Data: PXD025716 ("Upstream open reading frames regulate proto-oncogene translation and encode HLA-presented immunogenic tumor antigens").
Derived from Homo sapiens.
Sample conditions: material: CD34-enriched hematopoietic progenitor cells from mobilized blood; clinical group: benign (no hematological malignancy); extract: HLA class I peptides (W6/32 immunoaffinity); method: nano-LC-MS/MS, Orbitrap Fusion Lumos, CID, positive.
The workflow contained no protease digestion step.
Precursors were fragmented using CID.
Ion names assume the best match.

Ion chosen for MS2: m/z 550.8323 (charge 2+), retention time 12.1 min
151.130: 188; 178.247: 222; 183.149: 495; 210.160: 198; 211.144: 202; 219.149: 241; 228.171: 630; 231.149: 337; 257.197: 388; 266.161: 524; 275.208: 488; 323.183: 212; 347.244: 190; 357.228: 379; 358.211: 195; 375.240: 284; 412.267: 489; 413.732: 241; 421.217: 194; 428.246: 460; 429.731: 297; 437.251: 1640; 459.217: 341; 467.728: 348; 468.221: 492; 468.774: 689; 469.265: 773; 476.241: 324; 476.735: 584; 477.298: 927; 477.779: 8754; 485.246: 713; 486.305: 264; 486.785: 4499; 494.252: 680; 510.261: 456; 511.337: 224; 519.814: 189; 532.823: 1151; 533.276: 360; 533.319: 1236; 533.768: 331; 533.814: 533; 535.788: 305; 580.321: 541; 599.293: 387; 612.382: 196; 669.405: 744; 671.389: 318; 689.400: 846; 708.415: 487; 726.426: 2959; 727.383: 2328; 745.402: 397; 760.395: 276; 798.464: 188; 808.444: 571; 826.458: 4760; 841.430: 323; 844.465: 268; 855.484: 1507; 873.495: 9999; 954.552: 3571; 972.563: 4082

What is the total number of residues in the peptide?
A total of 10 residues.

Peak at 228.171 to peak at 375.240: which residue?
gap=147.069; residue=phenylalanine (F); residue mass=147.068

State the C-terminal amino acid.
Lysine, i.e. K.

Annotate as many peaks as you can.
ion	m/z
y2 +KK	275.208
y3 +H	412.267
y4 +V	511.337
y5 +T	612.382
y6 +G	669.405
y7 +G	726.426
y8 +F	873.495
y8++	437.251
y9 +V	972.563
y9++	486.785
b2 +KV	228.171
b3 +F	375.240
b7	689.400
b8 +H	826.458
b8++	413.732
b9 +K	954.552
b9++	477.779
y2-H2O	257.197
y7-H2O	708.415
y8-H2O	855.484
y8-H2O++	428.246
b2-H2O	210.160
b2-NH3	211.144
b3-H2O	357.228
b3-NH3	358.211
b7-H2O	671.389
b8-H2O	808.444
b9-H2O++	468.774
b9-NH3++	469.265
a3	347.244
a8	798.464
int. HK	266.161

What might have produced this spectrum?
1) KVFGGTVHKK 0.99

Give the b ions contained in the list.
b2, b3, b7, b8 and b9.

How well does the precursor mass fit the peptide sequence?
Referenced to the computed m/z of 550.8324, the error is -0.2 ppm.